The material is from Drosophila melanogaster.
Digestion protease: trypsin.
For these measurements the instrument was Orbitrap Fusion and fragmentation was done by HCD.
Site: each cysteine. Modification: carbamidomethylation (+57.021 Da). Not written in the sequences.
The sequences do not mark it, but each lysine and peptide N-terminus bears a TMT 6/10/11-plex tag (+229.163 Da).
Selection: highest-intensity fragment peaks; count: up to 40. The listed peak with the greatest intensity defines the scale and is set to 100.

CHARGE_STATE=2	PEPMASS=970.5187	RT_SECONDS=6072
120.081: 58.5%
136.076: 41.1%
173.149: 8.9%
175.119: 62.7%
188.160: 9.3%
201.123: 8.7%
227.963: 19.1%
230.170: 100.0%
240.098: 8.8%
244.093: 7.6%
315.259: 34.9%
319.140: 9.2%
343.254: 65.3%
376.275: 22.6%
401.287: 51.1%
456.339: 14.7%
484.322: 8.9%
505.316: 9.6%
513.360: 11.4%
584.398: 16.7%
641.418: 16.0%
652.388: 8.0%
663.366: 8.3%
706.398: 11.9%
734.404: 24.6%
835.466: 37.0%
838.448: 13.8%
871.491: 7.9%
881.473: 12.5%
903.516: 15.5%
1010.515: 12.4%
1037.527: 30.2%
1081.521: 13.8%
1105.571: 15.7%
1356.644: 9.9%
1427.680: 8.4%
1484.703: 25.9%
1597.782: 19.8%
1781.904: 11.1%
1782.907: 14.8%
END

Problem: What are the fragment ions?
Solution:
175.119: y1 +R
401.287: y3 +LL
835.466: y7
1037.527: y9 +SD
1356.644: y12 +GFD
1427.680: y13 +A
1484.703: y14 +G
1597.782: y15 +L
343.254: b1 +I
456.339: b2 +L
513.360: b3 +G
584.398: b4 +A
641.418: b5 +G
903.516: b7 +FD
1105.571: b9 +SD
315.259: a1
120.081: Imm-F
230.170: cleaved tag

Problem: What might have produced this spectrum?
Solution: ILGAGFDSDTFADLLR
Chance of being right: 0.99
Could also be: none found

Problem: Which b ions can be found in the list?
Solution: b1, b2, b3, b4, b5, b7 and b9.

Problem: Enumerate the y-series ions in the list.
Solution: y1, y3, y7, y9, y12, y13, y14 and y15.

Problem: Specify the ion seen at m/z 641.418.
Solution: The m/z 641.418 peak is b5, meaning the first 5 residues (ILGAG), charge 1+.

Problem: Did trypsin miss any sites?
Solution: Count: 0.